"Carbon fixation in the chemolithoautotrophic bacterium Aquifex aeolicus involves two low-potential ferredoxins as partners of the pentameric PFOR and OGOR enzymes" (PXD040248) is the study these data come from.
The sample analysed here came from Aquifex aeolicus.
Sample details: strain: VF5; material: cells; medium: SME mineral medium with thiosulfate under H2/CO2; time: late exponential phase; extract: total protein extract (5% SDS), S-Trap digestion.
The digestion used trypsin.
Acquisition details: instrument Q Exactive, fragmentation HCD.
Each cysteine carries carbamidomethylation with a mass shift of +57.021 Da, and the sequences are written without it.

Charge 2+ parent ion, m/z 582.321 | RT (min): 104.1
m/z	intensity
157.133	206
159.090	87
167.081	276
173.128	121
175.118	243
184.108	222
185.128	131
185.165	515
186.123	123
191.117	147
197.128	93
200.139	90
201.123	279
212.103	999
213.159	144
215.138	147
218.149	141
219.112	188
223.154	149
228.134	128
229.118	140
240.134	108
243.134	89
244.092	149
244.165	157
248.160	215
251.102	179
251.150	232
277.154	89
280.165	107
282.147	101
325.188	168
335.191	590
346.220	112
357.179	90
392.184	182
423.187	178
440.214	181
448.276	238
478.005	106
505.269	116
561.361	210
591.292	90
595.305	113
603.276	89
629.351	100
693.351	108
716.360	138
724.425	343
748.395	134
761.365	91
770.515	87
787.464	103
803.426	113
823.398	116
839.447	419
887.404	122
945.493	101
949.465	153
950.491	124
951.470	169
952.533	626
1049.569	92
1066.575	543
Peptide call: PNLDYLISTK
Match confidence: 99%
Calculated mass: 1162.6234 Da | Bond coverage: 8 of 9 | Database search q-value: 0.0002 | Protein match: Tetratricopeptide repeat protein (aq_1989, O67796) | Residues: 228-237
Assigned peaks:
173.128: int IS-CO
184.108: a2
200.139: int NL-CO
201.123: int IS
212.103: b2
228.134: int NL
229.118: int LD
248.160: y2
277.154: int YL
325.188: b3
335.191: y3
392.184: int LDY
423.187: b4-NH3
440.214: b4
448.276: y4
505.269: int LDYL
561.361: y5
603.276: b5
716.360: b6
724.425: y6
839.447: y7
952.533: y8
1066.575: y9